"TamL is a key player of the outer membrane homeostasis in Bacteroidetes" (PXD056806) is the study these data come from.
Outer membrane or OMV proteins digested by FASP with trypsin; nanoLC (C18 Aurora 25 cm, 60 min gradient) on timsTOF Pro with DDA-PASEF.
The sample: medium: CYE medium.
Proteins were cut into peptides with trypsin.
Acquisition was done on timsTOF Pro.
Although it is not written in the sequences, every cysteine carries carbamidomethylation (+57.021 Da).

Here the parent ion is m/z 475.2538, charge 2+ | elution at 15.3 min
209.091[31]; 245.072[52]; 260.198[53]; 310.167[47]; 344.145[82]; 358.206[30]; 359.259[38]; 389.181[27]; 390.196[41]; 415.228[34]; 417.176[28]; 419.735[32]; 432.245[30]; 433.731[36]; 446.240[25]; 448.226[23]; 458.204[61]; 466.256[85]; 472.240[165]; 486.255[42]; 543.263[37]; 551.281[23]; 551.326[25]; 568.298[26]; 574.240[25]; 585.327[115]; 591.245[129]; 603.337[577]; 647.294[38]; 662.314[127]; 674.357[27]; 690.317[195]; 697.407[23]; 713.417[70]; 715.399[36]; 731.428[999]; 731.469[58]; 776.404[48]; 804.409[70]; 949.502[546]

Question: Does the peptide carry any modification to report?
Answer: The answer is no.

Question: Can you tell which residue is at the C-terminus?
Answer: That is lysine (K).

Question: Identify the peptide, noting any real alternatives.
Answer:
1) SMKEDVLK (almost certain, 98%)

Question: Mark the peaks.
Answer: 260.198: y(2); 603.337: y(5); 731.428: y(6); 591.245: b(5); 690.317: b(6); 585.327: y(5)-H2O; 713.417: y(6)-H2O; 458.204: b(4)-H2O; 466.256: precursor-H2O²⁺; 949.502: precursor; 344.145: internal EDV; 472.240: internal KEDV

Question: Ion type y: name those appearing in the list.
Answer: y2, y5 and y6.

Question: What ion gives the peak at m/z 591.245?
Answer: You are looking at b(5) at m/z 591.245, which corresponds to the first 5 residues (SMKED), charge 1+.

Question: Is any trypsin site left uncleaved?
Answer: Uncut after K3; total 1.

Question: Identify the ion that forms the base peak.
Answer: That's y(6) at m/z 731.428, in other words the last 6 residues (KEDVLK), charge 1+.